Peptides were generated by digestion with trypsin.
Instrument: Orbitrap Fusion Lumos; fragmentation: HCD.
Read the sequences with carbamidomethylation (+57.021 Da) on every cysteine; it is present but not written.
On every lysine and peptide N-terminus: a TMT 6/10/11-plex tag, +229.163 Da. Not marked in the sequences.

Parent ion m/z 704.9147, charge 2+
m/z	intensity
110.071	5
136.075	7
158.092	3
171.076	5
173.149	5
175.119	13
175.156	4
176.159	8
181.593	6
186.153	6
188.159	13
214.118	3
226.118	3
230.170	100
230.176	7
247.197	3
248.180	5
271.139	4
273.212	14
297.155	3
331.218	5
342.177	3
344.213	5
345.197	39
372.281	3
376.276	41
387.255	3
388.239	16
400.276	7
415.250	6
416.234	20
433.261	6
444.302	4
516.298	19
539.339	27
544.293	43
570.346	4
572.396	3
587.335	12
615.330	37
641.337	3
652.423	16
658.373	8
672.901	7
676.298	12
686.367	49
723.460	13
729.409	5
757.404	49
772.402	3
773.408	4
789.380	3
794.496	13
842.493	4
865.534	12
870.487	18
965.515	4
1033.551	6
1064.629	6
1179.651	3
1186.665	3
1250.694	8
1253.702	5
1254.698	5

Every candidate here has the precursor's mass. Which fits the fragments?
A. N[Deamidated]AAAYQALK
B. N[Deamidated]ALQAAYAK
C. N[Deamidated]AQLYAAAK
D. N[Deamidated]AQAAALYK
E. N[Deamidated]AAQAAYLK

Best fit: D
Compare the matched b and y ions: 5 for A, 5 for B, 7 for C, 15 for D and 11 for E.

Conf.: confident
Identified fragments: 136.075 is Y immonium; 214.118 is internal-AAA; 230.170 is tag ion; 271.139 is internal-AQA; 342.177 is internal-AQAA; 345.197 is b1; 376.276 is y1; 388.239 is a2; 416.234 is b2; 516.298 is a3; 539.339 is y2; 544.293 is b3; 587.335 is a4; 615.330 is b4; 652.423 is y3; 658.373 is a5; 686.367 is b5; 723.460 is y4; 729.409 is a6; 757.404 is b6; 794.496 is y5; 842.493 is a7; 865.534 is y6; 870.487 is b7; 1033.551 is b8; 1064.629 is y8